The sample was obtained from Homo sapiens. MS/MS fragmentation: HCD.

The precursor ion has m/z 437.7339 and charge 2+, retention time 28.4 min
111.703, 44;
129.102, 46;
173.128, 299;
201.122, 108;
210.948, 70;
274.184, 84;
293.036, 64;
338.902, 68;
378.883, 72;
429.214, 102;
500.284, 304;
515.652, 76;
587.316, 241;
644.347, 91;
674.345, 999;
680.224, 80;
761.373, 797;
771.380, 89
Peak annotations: 274.184 is y2, 500.284 is y4, 587.316 is y5, 674.345 is y6, 761.373 is y7, 201.122 is b2, 173.128 is a2, 429.214 is parent-NH3 2+
Possible peptides: {"ISSSPEVR": "99%"}
PTMs: none
Formula: C36H63N11O14
Theoretical neutral mass: 873.4556 Da
Mass error: -2.7 ppm
Intensity explained: 81%
Bonds covered: 5 of 7
Protein match: Protein lin-7 homolog C (LIN7C, Q9NUP9)
Location: 63-70
Precursor neutral mass: 873.453 Da